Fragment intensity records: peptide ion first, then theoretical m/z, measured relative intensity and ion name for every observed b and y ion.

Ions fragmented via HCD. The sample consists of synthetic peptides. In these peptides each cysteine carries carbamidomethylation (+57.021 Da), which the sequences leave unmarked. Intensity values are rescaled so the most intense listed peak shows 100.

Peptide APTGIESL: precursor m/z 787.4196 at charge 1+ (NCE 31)
169.097/100 <b2>,
440.250/25 <b5>,
327.166/19 <b4>,
656.325/17 <b7>,
348.177/11 <y3>,
619.330/8 <y6>

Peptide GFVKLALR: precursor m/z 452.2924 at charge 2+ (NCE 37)
600.419/100 <y5>,
472.324/99 <y4>,
699.488/44 <y6>,
205.097/40 <b2>,
359.240/31 <y3>,
175.119/30 <y1>,
300.713/13 <y5^2>,
288.203/6 <y2>,
350.247/5 <y6^2>,
304.166/3 <b3>,
423.782/3 <y7^2>,
545.345/2 <b5>,
616.382/1 <b6>

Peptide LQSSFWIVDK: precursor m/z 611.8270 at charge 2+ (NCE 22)
981.504/100 <y8>,
242.150/63 <b2>,
555.285/11 <y9^2>,
894.472/10 <y7>,
329.182/7 <b3>,
262.140/6 <y2>,
361.208/6 <y3>,
660.372/6 <y5>,
474.292/5 <y4>,
807.440/5 <y6>,
1109.563/3 <y9>,
147.113/2 <y1>,
749.362/1 <b6>,
862.446/1 <b7>,
961.514/1 <b8>

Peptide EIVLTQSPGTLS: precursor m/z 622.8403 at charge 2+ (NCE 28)
474.256/100 <y5>,
342.202/79 <b3>,
243.134/76 <b2>,
561.288/56 <y6>,
771.425/52 <b7>,
219.134/51 <y2>,
455.286/27 <b4>,
1026.547/24 <b10>,
106.050/16 <y1>,
556.334/15 <b5>,
684.393/14 <b6>,
790.394/11 <y8>,
689.346/8 <y7>,
925.499/8 <b9>,
903.478/7 <y9>,
320.182/5 <y3>,
1002.547/4 <y10>,
377.203/3 <y4>

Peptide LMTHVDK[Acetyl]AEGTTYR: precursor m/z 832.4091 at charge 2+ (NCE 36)
1082.511/100 <y9>,
1181.580/78 <y10>,
967.484/60 <y8>,
797.379/29 <y7>,
597.299/26 <y5>,
659.823/25 <y11^2>,
175.119/22 <y1>,
726.342/17 <y6>,
1318.639/17 <y11>,
338.182/15 <y2>,
483.238/15 <b4>,
245.132/12 <b2>,
582.307/4 <b5>,
710.347/4 <y12^2>

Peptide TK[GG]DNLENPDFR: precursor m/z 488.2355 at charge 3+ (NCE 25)
534.267/100 <y4>,
648.310/97 <y5>,
686.347/73 <b5>,
267.637/52 <y4^2>,
322.187/52 <y2>,
573.263/35 <b4>,
815.389/30 <b6>,
777.353/16 <y6>,
324.659/13 <y5^2>,
437.214/13 <y3>,
408.198/7 <b6^2>,
929.432/7 <b7>,
344.193/6 <b2>,
343.677/5 <b5^2>,
175.119/4 <y1>,
459.220/4 <b3>,
287.135/2 <b4^2>,
465.220/2 <b7^2>

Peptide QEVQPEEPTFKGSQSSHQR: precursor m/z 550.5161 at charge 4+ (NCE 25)
572.276/100 <y15^3>,
680.342/48 <y12^2>,
453.897/26 <y12^3>,
857.911/15 <y15^2>,
744.863/14 <y13^2>,
357.177/9 <b3>,
485.235/9 <b4>,
258.108/7 <b2>,
631.815/4 <y11^2>,
443.710/3 <y8^2>,
496.911/3 <y13^3>,
507.757/3 <y9^2>,
809.384/3 <y14^2>,
175.119/2 <y1>,
303.178/2 <y2>,
527.268/2 <y4>,
539.925/2 <y14^3>,
581.292/2 <y10^2>,
582.288/2 <b5>,
614.300/2 <y5>,
711.331/2 <b6>,
840.373/2 <b7>,
886.413/2 <y8>,
614.962/1 <y16^3>

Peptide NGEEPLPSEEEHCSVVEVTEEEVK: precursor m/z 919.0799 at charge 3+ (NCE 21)
1163.541/100 <y20^2>,
430.157/54 <b4>,
1058.473/46 <y18^2>,
301.114/42 <b3>,
172.072/21 <b2>,
1228.063/17 <y21^2>,
640.294/12 <b6>,
962.468/8 <y8>,
1061.536/8 <y9>

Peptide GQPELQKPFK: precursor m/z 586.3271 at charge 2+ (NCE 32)
493.787/100 <y8^2>,
986.567/55 <y8>,
186.087/31 <b2>,
760.472/17 <y6>,
391.234/13 <y3>,
889.514/9 <y7>,
519.329/8 <y4>,
147.113/6 <y1>,
647.388/6 <y5>,
294.181/2 <y2>,
445.261/1 <y7^2>